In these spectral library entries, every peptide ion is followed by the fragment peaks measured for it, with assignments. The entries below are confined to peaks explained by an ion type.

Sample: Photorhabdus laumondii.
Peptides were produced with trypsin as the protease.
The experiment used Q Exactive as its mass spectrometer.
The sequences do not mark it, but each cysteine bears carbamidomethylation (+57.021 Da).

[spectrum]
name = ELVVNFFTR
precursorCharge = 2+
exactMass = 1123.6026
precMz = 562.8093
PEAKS
#1 84.045/7 (imm. E-H2O)
#2 86.097/44 (imm. L/I)
#3 102.056/12 (a1)
#4 120.081/19 (imm. F)
#5 158.092/3 (y1-NH3)
#6 171.149/19 (int(VV-CO))
#7 175.119/21 (y1)
#8 185.164/5 (int(LV-CO))
#9 199.144/9 (int(VV))
#10 213.160/4 (int(LV))
#11 214.119/9 (int(VN))
#12 215.139/98 (a2)
#13 225.124/16 (b2-H2O)
#14 234.124/3 (int(NF-CO))
#15 243.134/72 (b2)
#16 259.141/4 (y2-NH3)
#17 262.119/3 (int(NF))
#18 276.167/8 (y2)
#19 313.188/5 (int(VVN))
#20 324.192/21 (b3-H2O)
#21 342.203/13 (b3)
#22 361.188/3 (int(VNF))
#23 406.208/3 (y3-NH3)
#24 423.233/18 (y3)
#25 570.304/32 (y4)
#26 667.323/10 (y5-NH3)
#27 684.347/100 (y5)
#28 766.386/8 (y6-NH3)
#29 783.416/100 (y6)
#30 882.484/64 (y7)
Est. probability: 99%

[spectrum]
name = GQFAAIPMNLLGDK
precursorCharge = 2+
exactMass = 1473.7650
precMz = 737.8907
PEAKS
#1 120.081/12 (imm. F)
#2 169.061/13 (b2-NH3)
#3 186.087/48 (b2)
#4 219.113/10 (int(FA))
#5 290.150/16 (int(FAA))
#6 319.161/5 (y3)
#7 333.156/20 (b3)
#8 343.144/6 (int(PMN))
#9 347.172/3 (int(QFA))
#10 359.171/5 (int(MNL))
#11 387.165/4 (b4-NH3)
#12 403.234/3 (int(FAAI))
#13 404.192/6 (b4)
#14 432.245/8 (y4)
#15 447.234/4 (a5)
#16 456.228/12 (int(IPMN))
#17 457.224/3 (b5-H2O)
#18 472.256/5 (int(MNLL))
#19 475.230/14 (b5)
#20 545.330/4 (y5)
#21 560.321/3 (a6)
#22 569.312/7 (int(PMNLL))
#23 588.311/3 (b6)
#24 659.371/5 (y6)
#25 790.416/3 (y7)
#26 869.458/3 (y8-H2O)
#27 870.445/3 (y8-NH3)
#28 887.466/100 (y8)
#29 1000.551/19 (y9)
#30 1026.507/4 (b10-NH3)
#31 1071.579/26 (y10)
#32 1142.623/15 (y11)
#33 1289.696/9 (y12)
Est. probability: 99%